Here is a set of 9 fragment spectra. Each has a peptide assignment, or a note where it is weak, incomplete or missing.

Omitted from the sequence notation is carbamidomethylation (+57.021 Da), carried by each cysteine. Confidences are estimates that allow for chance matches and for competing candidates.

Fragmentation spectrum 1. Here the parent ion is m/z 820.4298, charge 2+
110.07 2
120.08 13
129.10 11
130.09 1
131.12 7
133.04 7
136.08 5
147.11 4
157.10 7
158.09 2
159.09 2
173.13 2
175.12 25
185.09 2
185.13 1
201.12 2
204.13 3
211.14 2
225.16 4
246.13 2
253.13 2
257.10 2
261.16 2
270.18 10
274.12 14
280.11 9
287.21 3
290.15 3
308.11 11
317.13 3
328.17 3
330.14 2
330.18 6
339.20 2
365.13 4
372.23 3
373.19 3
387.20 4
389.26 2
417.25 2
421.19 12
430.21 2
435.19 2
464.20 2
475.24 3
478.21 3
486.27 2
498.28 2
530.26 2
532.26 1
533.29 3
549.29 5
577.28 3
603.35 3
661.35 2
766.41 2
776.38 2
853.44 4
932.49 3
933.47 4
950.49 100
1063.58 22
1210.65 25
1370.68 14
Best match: GVLCFLPSYSLLDR (prob. 0.99)
Peak identities:
120.08,Imm-F
129.10,a2
133.04,Imm-C(cam)
136.08,Imm-Y
157.10,b2
158.09,y1-NH3
173.13,internal SL-CO
175.12,y1
185.09,internal PS
201.12,internal SL
211.14,internal LP
246.13,internal LC-CO
261.16,internal FL
270.18,b3
274.12,internal LC
280.11,internal CF-CO
290.15,y2
308.11,internal CF
373.19,internal VLC
421.19,internal LCF
430.21,b4
435.19,internal PSYS
549.29,a5
577.28,b5
603.35,y5
661.35,internal PSYSLL
766.41,y6
853.44,y7
932.49,y8-H2O
933.47,y8-NH3
950.49,y8
1063.58,y9
1210.65,y10
1370.68,y11

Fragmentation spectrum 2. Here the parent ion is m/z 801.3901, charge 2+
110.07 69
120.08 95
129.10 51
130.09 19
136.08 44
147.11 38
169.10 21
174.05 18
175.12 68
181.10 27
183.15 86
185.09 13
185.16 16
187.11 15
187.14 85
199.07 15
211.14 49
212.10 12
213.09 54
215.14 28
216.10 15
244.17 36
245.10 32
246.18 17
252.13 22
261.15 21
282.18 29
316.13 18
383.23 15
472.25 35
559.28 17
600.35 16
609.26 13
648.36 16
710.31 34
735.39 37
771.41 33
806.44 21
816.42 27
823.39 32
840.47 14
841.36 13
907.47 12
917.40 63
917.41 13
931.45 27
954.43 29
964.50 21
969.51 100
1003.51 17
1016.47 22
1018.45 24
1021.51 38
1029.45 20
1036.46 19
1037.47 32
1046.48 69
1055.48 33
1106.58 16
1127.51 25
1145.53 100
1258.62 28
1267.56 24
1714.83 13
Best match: DVEIVDDTDNNKPK (prob. 0.99)
Peak identities:
129.10,y1-H2O
130.09,y1-NH3
147.11,y1
187.11,a2
244.17,y2
600.35,y5
816.42,y7
931.45,y8
1029.45,y9-NH3
1046.48,y9
1258.62,y11

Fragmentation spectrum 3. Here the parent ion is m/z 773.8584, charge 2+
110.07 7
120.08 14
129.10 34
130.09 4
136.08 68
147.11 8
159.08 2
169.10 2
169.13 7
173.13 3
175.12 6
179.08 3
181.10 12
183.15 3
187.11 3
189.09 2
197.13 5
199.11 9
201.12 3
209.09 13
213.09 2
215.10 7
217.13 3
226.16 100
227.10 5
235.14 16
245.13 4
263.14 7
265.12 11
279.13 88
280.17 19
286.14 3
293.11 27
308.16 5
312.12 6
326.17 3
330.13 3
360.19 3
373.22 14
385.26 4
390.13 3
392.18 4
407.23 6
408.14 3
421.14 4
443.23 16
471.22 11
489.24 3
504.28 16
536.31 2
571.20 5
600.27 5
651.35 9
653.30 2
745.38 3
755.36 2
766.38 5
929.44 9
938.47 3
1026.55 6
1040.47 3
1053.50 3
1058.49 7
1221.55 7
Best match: EPVYEYDFPKPY (prob. 0.99)
Peak identities:
120.08,Imm-F
136.08,Imm-Y
169.13,internal PV-CO
197.13,internal PV
199.11,a2
209.09,b2-H2O
217.13,internal FP-CO
226.16,internal PK
227.10,b2
235.14,internal VY-CO
245.13,internal FP
263.14,internal VY
265.12,internal YE-CO
279.13,y2
293.11,internal YE
308.16,b3-H2O
326.17,b3
360.19,internal PVY
373.22,internal FPK
390.13,internal EYD-H2O
392.18,internal VYE
407.23,y3
408.14,internal EYD
471.22,b4-H2O
489.24,b4
504.28,y4
571.20,internal YEYD
600.27,b5-H2O
651.35,y5
766.38,y6
929.44,y7
1040.47,y8-H2O
1058.49,y8
1221.55,y9

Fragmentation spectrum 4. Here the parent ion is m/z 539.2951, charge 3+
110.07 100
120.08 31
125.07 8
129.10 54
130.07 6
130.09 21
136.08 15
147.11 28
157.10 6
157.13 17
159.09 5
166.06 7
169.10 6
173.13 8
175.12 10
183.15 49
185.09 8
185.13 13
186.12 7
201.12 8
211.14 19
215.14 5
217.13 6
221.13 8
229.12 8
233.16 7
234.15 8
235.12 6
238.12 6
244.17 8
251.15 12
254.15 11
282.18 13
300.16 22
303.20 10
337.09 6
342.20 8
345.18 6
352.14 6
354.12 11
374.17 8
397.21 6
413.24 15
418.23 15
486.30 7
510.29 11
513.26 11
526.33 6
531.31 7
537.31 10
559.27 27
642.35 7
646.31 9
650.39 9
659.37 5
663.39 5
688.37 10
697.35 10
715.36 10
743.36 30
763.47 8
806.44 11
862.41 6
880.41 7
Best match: PLAIDLLHPSPAS(+27.99)EK (prob. 0.75) / PLAIDLLHPS(+27.99)PASEK (prob. 0.05) / something else (prob. 0.20)
The site of the modification is ambiguous.
Peak identities (best match):
110.07,Imm-H
129.10,y1-H2O
130.09,y1-NH3
147.11,y1
183.15,a2
211.14,b2
282.18,b3
300.16,internal AID
342.20,internal IDL
413.24,internal LAID
510.29,b5
559.27,y5
646.31,y6
743.36,y7
862.41,y8-H2O
880.41,y8

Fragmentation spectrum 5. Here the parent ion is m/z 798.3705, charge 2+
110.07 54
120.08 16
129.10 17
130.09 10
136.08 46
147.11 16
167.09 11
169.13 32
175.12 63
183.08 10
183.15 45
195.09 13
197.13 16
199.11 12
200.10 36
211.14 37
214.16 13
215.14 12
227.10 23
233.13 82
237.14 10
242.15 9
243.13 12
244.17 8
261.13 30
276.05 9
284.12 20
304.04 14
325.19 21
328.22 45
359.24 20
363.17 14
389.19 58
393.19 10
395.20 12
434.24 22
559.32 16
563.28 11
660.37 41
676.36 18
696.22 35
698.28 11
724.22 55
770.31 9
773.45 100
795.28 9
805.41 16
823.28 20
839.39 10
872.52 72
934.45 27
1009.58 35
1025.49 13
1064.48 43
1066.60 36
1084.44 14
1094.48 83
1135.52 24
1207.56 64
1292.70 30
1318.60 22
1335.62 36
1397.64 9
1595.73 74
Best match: M(+15.99)IQICEELESTAR (prob. 0.99)
Peak identities:
175.12,y1
197.13,b2-CH4SO
233.13,a2
261.13,b2
325.19,b3-CH4SO
389.19,b3
434.24,y4
563.28,y5
676.36,y6
805.41,y7
934.45,y8
1094.48,y9
1207.56,y10
1318.60,y11-NH3
1335.62,y11
1595.73,p

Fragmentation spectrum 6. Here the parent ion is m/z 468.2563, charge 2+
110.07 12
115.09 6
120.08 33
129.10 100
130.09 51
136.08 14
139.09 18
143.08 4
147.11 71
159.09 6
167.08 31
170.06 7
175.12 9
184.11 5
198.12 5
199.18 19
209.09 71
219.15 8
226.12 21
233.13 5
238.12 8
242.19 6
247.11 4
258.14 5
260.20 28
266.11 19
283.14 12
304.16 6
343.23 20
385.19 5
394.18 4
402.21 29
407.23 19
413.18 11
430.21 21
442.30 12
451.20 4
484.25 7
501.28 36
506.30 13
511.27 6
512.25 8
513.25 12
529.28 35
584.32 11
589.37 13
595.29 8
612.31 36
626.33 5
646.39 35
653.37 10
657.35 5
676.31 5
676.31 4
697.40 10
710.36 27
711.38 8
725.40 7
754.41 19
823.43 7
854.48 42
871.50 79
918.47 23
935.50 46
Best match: KN(-17.03)GFVM(+15.99)LK (prob. 0.75) / something else (prob. 0.25)
Peak identities:
120.08,Imm-F
129.10,y1-H2O
130.09,y1-NH3
147.11,y1
198.12,a2
209.09,b2-NH3
226.12,b2
242.19,y2-H2O
260.20,y2
266.11,b3-NH3
283.14,b3
304.16,internal GFV
343.23,y3-CH4SO
394.18,internal FVM(+15.99)
402.21,a4
407.23,y3
413.18,b4-NH3
430.21,b4
442.30,y4-CH4SO
451.20,internal GFVM(+15.99)
501.28,a5
506.30,y4
511.27,b5-H2O
512.25,b5-NH3
529.28,b5
589.37,y5-CH4SO
612.31,b6-CH4SO
646.39,y6-CH4SO
653.37,y5
676.31,b6
725.40,b7-CH4SO
935.50,p

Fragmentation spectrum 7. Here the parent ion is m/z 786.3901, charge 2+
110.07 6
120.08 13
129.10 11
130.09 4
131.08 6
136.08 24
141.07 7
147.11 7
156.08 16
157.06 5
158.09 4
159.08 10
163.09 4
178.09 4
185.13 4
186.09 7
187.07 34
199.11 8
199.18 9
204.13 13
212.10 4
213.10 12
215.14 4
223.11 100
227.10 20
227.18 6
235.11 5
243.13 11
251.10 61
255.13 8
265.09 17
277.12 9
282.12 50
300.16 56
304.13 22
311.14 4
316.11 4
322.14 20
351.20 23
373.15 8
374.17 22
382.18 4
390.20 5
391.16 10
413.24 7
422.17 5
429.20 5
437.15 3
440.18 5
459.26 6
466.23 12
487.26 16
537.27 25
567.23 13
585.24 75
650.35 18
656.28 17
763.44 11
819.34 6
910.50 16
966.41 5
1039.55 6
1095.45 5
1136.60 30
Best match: SYANPEFLIADFGK (prob. 0.99)
Peak identities:
120.08,Imm-F
129.10,y1-H2O
130.09,y1-NH3
136.08,Imm-Y
147.11,y1
158.09,internal AN-CO
159.08,internal AD-CO
185.13,internal IA
186.09,internal AN
187.07,internal AD
199.11,internal PE-CO
199.18,internal LI-CO
204.13,y2
212.10,internal NP
223.11,a2
227.10,internal PE
227.18,internal LI
235.11,internal YA
251.10,b2
277.12,internal EF
300.16,internal IAD
304.13,b3-H2O
322.14,b3
351.20,y3
374.17,internal PEF
390.20,internal EFL
391.16,internal ADFG
413.24,internal LIAD
466.23,y4
487.26,internal PEFL
537.27,y5
650.35,y6
763.44,y7
910.50,y8
1039.55,y9
1136.60,y10

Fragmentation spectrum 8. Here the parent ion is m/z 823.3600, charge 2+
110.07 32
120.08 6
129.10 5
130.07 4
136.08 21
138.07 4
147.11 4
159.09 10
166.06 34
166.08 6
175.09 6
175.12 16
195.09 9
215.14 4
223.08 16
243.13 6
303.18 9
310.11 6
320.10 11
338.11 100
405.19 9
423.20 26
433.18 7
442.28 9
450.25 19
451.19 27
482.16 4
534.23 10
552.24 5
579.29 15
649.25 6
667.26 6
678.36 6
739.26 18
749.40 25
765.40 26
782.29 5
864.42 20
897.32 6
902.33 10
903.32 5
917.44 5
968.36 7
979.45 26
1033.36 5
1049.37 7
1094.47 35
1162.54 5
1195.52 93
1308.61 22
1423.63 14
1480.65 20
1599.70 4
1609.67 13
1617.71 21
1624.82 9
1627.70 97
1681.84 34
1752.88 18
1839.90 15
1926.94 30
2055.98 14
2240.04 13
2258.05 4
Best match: (+27.99)-HGDITDDDAVEFGAR (prob. 0.85) / something else (prob. 0.15)
Peak identities:
110.07,Imm-H
120.08,Imm-F
138.07,a1
166.06,b1
175.12,y1
195.09,a2
215.14,internal IT
223.08,b2
303.18,y3
310.11,a3
320.10,b3-H2O
338.11,b3
423.20,a4
450.25,y4
451.19,b4
534.23,b5-H2O
552.24,b5
579.29,y5
649.25,b6-H2O
667.26,b6
678.36,y6
749.40,y7
782.29,b7
864.42,y8
897.32,b8
968.36,b9
979.45,y9
1094.47,y10
1195.52,y11
1308.61,y12
1423.63,y13
1480.65,y14

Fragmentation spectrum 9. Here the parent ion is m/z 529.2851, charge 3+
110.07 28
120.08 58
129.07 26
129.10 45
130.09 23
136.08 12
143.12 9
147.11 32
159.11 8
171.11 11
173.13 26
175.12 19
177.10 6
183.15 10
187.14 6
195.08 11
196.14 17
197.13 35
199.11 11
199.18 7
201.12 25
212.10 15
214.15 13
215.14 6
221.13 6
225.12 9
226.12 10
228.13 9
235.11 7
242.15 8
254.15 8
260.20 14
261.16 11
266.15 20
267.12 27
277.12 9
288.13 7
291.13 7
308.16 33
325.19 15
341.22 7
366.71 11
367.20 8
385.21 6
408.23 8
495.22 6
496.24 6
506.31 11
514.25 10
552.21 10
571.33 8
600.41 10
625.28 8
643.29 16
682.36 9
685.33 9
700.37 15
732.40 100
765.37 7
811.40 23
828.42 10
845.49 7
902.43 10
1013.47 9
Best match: QISLLQHELDFNK at M+1 (prob. 0.90)
Peak identities:
110.07,Imm-H
120.08,Imm-F
129.10,y1-H2O
130.09,y1-NH3
147.11,y1
214.15,a2
225.12,b2-NH3
242.15,b2
261.16,y2
408.23,y3
495.22,internal HELD
765.37,y6
902.43,y7
1013.47,y8-NH3

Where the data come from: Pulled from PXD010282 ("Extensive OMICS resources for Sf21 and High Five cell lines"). Organisms in this study: Spodoptera frugiperda and Trichoplusia ni. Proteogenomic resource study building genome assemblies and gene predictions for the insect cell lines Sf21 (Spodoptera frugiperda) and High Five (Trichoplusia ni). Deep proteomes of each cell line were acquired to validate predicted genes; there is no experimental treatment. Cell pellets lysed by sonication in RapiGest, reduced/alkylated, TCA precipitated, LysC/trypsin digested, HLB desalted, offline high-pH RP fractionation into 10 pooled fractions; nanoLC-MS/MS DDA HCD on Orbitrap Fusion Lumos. Protein digestion was performed with trypsin. Fragment m/z values are singly charged equivalents where a charge could be assigned, and as recorded otherwise.